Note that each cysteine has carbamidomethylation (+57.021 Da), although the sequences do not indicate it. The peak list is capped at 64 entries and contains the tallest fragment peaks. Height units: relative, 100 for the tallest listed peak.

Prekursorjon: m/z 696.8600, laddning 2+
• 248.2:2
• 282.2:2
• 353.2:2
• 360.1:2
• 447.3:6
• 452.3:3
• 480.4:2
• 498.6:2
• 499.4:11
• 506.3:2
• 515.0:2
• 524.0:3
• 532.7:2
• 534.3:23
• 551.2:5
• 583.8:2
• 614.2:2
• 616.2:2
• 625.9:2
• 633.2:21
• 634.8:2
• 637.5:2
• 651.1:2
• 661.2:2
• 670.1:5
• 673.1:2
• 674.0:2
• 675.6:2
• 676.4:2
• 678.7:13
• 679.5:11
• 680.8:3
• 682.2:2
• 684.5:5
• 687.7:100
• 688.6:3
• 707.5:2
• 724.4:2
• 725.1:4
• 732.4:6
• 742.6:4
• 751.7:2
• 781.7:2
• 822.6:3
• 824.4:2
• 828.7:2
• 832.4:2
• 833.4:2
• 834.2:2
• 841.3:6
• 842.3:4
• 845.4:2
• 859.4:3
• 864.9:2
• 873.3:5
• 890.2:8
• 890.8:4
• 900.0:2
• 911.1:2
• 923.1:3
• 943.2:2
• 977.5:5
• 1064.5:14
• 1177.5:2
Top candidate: QSISSGTVVSSGQR, high
Elemental formula: C55H97N19O23
Calculated mass: 1391.7005 Da
Backbone bonds with an ion: 6 of 13
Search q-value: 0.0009
Source protein: Transpeptidase, penicillin binding protein 2B (pbp2B, F9UQC9)
Location: 637-650
Precursor neutral mass: 1391.705 Da
Identified fragments:
• 248.2:2 = unassigned
• 282.2:2 = unassigned
• 353.2:2 = unassigned
• 360.1:2 = y3
• 447.3:6 = y4
• 452.3:3 = unassigned
• 480.4:2 = unassigned
• 498.6:2 = unassigned
• 499.4:11 = unassigned
• 506.3:2 = unassigned
• 515.0:2 = unassigned
• 524.0:3 = unassigned
• 532.7:2 = unassigned
• 534.3:23 = y5
• 551.2:5 = unassigned
• 583.8:2 = unassigned
• 614.2:2 = unassigned
• 616.2:2 = unassigned
• 625.9:2 = unassigned
• 633.2:21 = y6 or y13++
• 634.8:2 = unassigned
• 637.5:2 = unassigned
• 651.1:2 = unassigned
• 661.2:2 = unassigned
• 670.1:5 = unassigned
• 673.1:2 = unassigned
• 674.0:2 = unassigned
• 675.6:2 = unassigned
• 676.4:2 = unassigned
• 678.7:13 = unassigned
• 679.5:11 = unassigned
• 680.8:3 = unassigned
• 682.2:2 = unassigned
• 684.5:5 = unassigned
• 687.7:100 = p-H2O++
• 688.6:3 = unassigned
• 707.5:2 = unassigned
• 724.4:2 = unassigned
• 725.1:4 = unassigned
• 732.4:6 = unassigned
• 742.6:4 = unassigned
• 751.7:2 = unassigned
• 781.7:2 = unassigned
• 822.6:3 = unassigned
• 824.4:2 = unassigned
• 828.7:2 = unassigned
• 832.4:2 = unassigned
• 833.4:2 = y8
• 834.2:2 = unassigned
• 841.3:6 = unassigned
• 842.3:4 = unassigned
• 845.4:2 = unassigned
• 859.4:3 = b9
• 864.9:2 = unassigned
• 873.3:5 = unassigned
• 890.2:8 = unassigned
• 890.8:4 = unassigned
• 900.0:2 = unassigned
• 911.1:2 = unassigned
• 923.1:3 = unassigned
• 943.2:2 = unassigned
• 977.5:5 = y10
• 1064.5:14 = y11
• 1177.5:2 = unassigned

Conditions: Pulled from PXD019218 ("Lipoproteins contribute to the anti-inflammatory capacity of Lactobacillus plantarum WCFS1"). Sample organism: Lactiplantibacillus plantarum WCFS1. Digested with trypsin. Measured on LTQ Orbitrap (CID). Fragment masses are of low resolution, good to about 0.5 m/z.